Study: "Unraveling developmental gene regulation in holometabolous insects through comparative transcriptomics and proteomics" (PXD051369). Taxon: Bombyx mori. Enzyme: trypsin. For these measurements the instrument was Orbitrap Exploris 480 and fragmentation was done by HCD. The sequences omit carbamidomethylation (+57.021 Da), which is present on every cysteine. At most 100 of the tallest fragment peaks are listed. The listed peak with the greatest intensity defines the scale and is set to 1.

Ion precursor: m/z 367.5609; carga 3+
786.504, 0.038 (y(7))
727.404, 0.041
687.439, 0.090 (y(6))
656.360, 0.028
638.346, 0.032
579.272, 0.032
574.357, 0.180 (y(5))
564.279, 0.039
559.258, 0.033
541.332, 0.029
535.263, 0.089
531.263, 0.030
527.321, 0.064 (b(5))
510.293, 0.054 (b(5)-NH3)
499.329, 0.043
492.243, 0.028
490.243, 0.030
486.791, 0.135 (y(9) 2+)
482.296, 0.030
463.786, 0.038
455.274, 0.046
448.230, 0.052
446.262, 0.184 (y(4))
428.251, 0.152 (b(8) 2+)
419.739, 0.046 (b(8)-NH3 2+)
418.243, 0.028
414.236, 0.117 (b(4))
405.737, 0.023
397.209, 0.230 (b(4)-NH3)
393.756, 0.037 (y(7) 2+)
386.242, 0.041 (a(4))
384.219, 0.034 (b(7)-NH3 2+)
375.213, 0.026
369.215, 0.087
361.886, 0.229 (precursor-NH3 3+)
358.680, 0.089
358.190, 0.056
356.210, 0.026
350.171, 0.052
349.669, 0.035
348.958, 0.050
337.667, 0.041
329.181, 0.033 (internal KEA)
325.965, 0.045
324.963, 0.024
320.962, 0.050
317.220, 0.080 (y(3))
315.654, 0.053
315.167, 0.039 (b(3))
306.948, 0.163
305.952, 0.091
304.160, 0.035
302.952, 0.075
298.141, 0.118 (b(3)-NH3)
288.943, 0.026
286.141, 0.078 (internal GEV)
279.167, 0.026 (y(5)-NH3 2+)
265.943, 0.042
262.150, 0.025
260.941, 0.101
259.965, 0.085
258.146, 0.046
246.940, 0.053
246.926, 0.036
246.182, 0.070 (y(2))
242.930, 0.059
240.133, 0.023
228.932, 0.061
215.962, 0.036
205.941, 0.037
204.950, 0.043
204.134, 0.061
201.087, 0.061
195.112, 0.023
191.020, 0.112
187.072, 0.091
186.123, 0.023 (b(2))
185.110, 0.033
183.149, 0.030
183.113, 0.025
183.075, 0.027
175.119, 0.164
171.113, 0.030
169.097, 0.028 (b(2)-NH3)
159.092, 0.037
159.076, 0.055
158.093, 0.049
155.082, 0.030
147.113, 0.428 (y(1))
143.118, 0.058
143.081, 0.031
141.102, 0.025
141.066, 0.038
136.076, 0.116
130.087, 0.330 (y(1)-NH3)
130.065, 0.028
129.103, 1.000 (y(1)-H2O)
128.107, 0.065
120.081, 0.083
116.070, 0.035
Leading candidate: KGEVIKEAVK - near certain, 99%
Mods: none; Elemental formula: C49H89N13O15; Calculated mass: 1099.6601 Da; Explained intensity: 52%; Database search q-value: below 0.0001; Order taken from the database: none